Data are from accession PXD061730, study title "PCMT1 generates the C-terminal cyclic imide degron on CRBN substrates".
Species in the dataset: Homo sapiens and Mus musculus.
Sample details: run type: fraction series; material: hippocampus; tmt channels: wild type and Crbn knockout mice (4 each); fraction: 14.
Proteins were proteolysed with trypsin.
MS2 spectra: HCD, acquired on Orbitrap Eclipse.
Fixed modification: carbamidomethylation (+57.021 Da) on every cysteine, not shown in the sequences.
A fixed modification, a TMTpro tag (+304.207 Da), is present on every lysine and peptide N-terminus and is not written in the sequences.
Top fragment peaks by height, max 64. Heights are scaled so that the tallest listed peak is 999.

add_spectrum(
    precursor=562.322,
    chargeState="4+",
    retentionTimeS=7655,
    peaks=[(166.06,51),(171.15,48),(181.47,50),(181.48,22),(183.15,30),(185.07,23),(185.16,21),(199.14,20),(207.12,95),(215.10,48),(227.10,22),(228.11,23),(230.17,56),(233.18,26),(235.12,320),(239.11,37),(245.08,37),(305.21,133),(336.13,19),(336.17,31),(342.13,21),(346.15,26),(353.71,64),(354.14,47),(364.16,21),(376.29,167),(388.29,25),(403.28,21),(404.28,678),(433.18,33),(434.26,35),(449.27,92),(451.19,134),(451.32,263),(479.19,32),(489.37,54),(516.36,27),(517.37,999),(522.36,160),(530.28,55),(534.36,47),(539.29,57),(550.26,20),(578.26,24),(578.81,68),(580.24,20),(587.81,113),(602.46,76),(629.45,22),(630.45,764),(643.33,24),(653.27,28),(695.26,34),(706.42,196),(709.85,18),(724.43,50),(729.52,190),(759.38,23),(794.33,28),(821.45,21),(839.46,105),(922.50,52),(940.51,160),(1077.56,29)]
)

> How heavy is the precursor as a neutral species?
Evaluating 4 × (m/z − 1.00728) gives 2245.259 Da.

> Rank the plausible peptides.
1. VLLVVDEPHTDW(ox)AK: 90%

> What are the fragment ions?
171.15 [int VV-CO]; 199.14 [int VV]; 207.12 [int PH-CO]; 215.10 [int VD]; 227.10 [int EP]; 235.12 [int PH]; 239.11 [int HT]; 245.08 [int DE]; 305.21 [tag ion]; 336.13 [int HTD-H2O]; 336.17 [int PHT]; 342.13 [int DEP]; 346.15 [int EPH-H2O]; 354.14 [int HTD]; 364.16 [int EPH]; 376.29 [a1]; 404.28 [b1]; 451.19 [int PHTD]; 451.32 [y1]; 479.19 [int DEPH]; 489.37 [a2]; 517.37 [b2]; 522.36 [y2]; 530.28 [y6-H2O++]; 539.29 [y6++]; 578.81 [y7-H2O++]; 587.81 [y7++]; 602.46 [a3]; 630.45 [b3]; 643.33 [y8-H2O++]; 653.27 [int PHTDW(ox)]; 706.42 [y3-H2O]; 709.85 [y9++]; 724.43 [y3]; 729.52 [b4]; 759.38 [y10++]; 821.45 [y4-H2O]; 839.46 [y4]; 922.50 [y5-H2O]; 940.51 [y5]; 1077.56 [y6]

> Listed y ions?
y1, y2, y3, y4, y5, y6, y7, y9 and y10.

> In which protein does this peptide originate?
Synapsin-2 (Syn2, Q64332, Mus musculus), residues 116 to 129.